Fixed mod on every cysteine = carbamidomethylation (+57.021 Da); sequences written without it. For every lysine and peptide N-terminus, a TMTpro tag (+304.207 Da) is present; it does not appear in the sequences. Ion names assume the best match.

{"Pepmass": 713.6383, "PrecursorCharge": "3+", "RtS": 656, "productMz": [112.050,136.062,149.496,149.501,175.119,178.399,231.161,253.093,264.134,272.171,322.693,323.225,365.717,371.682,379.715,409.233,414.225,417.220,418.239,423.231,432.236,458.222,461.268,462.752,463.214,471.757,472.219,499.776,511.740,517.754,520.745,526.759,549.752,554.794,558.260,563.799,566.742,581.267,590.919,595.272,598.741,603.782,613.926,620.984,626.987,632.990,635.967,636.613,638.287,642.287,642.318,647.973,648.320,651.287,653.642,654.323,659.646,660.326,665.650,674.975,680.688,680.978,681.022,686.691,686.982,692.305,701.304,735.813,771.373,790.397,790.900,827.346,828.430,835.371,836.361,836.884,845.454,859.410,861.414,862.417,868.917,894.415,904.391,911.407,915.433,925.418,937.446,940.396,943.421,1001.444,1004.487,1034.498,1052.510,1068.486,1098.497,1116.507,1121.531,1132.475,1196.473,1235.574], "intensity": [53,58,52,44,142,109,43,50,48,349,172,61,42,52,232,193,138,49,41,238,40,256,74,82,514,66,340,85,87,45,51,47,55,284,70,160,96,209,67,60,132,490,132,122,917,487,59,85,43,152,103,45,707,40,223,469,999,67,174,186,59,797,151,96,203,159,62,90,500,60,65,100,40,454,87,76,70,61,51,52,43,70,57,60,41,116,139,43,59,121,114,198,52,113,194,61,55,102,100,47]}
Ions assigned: y1 +R at 175.12, y3 +NQ at 417.22, y5 +SM[Oxidation] at 651.29, y7 +PS at 835.37, y10 +PPS[Phospho] at 1196.47, y10²⁺ at 598.74, b1²⁺ +R at 231.16, b3²⁺ +NS[Phospho] at 371.68, b5²⁺ +NS at 472.22, b6²⁺ +P at 520.75, y7-CH4SO at 771.37, y8-H3PO4 at 904.39, y9-H3PO4 at 1001.44, y10-H3PO4 at 1098.50, y10-CH4SO at 1132.48, y10-H3PO4²⁺ at 549.75, y10-CH4SO²⁺ at 566.74, b3-H3PO4²⁺ at 322.69, b4-H3PO4²⁺ at 379.72, b5-H3PO4 at 845.45, b5-H2O at 925.42, b5-H3PO4²⁺ at 423.23, b5-H2O²⁺ at 463.21, b6-H3PO4²⁺ at 471.76, b6-H2O²⁺ at 511.74, b8-H3PO4²⁺ at 603.78, b10-H2O²⁺ at 735.81, precursor-H3PO4³⁺ at 680.98, precursor-CH4SO³⁺ at 692.31
Candidate peptides:
1. RNS[Phospho]NSPPS[Phospho]PSSM[Oxidation]NQR (prob. 99%)
PTMs: phosphorylation on S3, phosphorylation on S8 and oxidation on M12
Theoretical neutral mass: 2137.8938 Da
Mass error: -0.3 ppm
Share of listed intensity explained: 36%
Backbone bonds with an ion: 8 of 14
Source protein: Interferon regulatory factor 2-binding protein 2 (IRF2BP2, Q7Z5L9)
Position in protein: 453-467
Protein's organism: Homo sapiens
Order not fixed by the main ion series: N2-S3, N4-S5, P7-S8, P9-S10, S11-M12, N13-Q14

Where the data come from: The biological material was derived from Homo sapiens. Proteins were cut into peptides with trypsin. Instrument and fragmentation method: Orbitrap Fusion Lumos, HCD.